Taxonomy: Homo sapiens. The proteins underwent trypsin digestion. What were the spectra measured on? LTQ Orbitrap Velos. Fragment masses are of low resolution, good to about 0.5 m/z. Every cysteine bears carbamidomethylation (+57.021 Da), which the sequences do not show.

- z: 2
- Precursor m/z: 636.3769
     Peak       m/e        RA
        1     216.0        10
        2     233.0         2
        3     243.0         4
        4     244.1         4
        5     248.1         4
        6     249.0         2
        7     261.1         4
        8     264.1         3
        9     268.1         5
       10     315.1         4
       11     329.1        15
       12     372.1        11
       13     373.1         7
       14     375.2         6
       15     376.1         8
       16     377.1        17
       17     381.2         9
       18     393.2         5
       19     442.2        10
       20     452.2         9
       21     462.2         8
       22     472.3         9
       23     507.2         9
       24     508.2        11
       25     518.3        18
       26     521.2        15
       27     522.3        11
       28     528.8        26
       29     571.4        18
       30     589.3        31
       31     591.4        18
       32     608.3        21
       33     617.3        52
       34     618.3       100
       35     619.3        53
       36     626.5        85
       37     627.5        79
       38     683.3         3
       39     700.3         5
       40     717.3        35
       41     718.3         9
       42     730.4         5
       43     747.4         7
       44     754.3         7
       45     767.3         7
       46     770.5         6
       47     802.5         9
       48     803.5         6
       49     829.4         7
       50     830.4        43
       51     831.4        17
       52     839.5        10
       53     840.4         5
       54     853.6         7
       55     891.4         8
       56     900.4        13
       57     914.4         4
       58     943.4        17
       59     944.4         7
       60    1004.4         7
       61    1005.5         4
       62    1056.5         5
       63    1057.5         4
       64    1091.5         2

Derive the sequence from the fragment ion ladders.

The neutral mass of the precursor (m/z 636.3769, 2+) is 1270.739 Da.

y series, reading in from the C-terminus, initial value water plus a proton (19.018):
y 268.1: +249.1 = an unread stretch
y 381.2: +113.1 = L/I
y 518.3: +137.1 = H
y 589.3: +71.0 = A
y 717.3: +128.0 = K/Q
y 830.4: +113.1 = L/I
y 943.4: +113.0 = L/I
Delta (MH+ - last y): 328.3 = an unread stretch

b ladder, read from the N-terminal end, beginning with a proton (1.007):
b2 216.0: +215.0 = a gap, perhaps K/Q + S, or N + T
b3 329.1: +113.1 = L/I
b4 442.2: +113.1 = L/I
b6 683.3: +241.1 = a gap, perhaps K/Q + L/I
b7 754.3: +71.0 = A
b8 891.4: +137.1 = H
b9 1004.4: +113.0 = L/I
b10 1091.5: +87.1 = S
From the last b ion up to MH+ less water: 162.2 = an unread stretch

From these steps alone: (215.0 Da)LLL(K/Q)AHLS(162.2 Da). Read L as L or I.

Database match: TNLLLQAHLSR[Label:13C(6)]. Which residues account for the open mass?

215.0 Da is TN, whose residues add up to 215.091.
162.2 Da is R[Label:13C(6)], whose residues add up to 162.121.
Calculated mass 1270.745 Da; observed 1270.739 Da.

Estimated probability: 0.99
Explained peaks: y_2 (268.1), y_3 (381.2), y_4 (518.3), y_5 (589.3), y_6 (717.3), y_7 (830.4), y_8 (943.4), y_8++ (472.3), y_9++ (528.8), b_2 (216.0), b_3 (329.1), b_4 (442.2), b_6 (683.3), b_7 (754.3), b_8 (891.4), b_9 (1004.4), b_10 (1091.5), y_5-H2O (571.4), y_6-NH3 (700.3), y_6 isotope (718.3), y_7 isotope (831.4), y_8 isotope (944.4), b_9 isotope (1005.5)